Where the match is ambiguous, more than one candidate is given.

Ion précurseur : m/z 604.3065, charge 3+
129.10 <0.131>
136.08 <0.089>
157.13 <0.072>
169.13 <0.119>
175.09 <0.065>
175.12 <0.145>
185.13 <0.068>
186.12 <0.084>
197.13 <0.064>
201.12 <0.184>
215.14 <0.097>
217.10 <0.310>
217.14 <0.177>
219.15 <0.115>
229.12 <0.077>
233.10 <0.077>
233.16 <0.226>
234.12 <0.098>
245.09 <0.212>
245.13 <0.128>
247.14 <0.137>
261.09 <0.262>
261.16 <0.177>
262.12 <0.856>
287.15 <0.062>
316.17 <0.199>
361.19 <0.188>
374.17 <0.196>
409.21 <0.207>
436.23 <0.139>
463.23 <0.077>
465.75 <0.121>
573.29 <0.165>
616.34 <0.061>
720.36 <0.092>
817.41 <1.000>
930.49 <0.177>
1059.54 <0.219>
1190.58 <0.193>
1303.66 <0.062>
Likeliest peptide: FNVFLMELPFHFNR
Probability: 0.99
PTMs: none
Calculated monoisotopic mass: 1809.9025 Da
Cleavages seen: 11 of 13
Precursor neutral mass: 1809.898 Da
Annotated peaks:
mz,ion
175.12,y1
217.14,internal LM-CO
219.15,internal VF-CO
233.10,internal ME-CO
233.16,internal FL-CO
234.12,a2
245.09,b2-NH3
245.13,internal LM
247.14,internal VF
261.09,internal ME
261.16,internal FL
262.12,b2
287.15,y4 2+
361.19,b3
374.17,internal LME
409.21,y6 2+
436.23,y3
465.75,y7 2+
573.29,y4
720.36,y5
817.41,y6
930.49,y7
1059.54,y8
1190.58,y9
1303.66,y10

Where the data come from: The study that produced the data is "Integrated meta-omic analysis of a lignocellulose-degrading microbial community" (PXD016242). Recorded for this sample: organism: SEM1b microbial consortium (Ruminiclostridium thermocellum, Coprothermobacter proteolyticus, Methanothermobacter thermautotrophicus and others); material: cells from culture; medium: spruce cellulose medium; time: 13 h. The digesting enzyme was trypsin. Instrument: Q Exactive (fragmentation by HCD).